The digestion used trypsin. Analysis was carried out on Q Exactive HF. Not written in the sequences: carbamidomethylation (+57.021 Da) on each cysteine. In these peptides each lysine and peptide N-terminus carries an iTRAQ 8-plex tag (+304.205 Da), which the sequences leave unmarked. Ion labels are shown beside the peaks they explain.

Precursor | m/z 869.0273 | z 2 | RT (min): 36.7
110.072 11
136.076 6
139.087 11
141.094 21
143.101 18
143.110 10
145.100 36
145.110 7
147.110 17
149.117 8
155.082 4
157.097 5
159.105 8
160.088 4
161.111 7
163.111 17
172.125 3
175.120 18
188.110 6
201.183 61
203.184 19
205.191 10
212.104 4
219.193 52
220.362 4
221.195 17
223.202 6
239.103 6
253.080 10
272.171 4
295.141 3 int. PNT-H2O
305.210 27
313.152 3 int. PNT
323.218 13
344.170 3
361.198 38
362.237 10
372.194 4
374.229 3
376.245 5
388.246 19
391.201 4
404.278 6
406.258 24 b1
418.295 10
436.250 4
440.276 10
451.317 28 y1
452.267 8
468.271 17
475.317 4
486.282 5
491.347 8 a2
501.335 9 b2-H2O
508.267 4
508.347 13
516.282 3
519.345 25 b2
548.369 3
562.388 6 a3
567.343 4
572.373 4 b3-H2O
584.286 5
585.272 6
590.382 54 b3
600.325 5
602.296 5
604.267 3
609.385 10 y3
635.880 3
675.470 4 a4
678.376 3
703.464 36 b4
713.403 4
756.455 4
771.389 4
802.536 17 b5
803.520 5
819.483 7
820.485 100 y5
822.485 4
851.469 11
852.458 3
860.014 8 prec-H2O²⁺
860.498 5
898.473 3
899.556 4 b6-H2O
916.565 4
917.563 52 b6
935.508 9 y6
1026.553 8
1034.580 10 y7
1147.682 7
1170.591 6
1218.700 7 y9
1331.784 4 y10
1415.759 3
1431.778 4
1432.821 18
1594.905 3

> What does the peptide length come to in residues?
Peptide length = 11 residues.

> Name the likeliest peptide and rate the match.
- TLAIVDPNTGK (prob. 99%)